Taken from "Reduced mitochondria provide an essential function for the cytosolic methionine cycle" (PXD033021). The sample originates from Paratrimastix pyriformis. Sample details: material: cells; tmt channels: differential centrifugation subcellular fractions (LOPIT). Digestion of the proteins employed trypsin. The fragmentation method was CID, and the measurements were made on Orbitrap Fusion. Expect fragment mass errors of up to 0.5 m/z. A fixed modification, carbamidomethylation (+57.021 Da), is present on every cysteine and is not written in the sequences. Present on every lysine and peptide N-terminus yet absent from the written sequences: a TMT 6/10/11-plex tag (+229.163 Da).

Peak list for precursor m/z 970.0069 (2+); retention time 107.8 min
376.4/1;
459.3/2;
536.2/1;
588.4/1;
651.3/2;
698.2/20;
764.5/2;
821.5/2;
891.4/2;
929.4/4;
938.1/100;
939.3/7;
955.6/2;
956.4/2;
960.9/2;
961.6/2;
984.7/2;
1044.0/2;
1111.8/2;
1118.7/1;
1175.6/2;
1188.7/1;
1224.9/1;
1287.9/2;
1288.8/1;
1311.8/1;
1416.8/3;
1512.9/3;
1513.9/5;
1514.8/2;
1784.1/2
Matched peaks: 376.4 y1 | 1175.6 y8 | 651.3 b4 | 764.5 b5 | 821.5 b6 | 984.7 b7 | 1188.7 b9 | 1416.8 b11
Proposed sequence: GNYSLGYGFVEM[Oxidation]K (99%)
Modifications: oxidation on M12 | Molecular formula: C83[13C]8H137N17[15N]2O25S | Calculated mass: 1937.9963 Da | Precursor error: +1.5 ppm | Share of listed intensity explained: 9% | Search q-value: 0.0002 | Source protein: Glycine-rich RNA binding protein (PAPYR_9071, A0ABQ8U990) | Taxon: Paratrimastix pyriformis | Order not fixed by the main ion series: G1-S4, G8-F9, V10-E11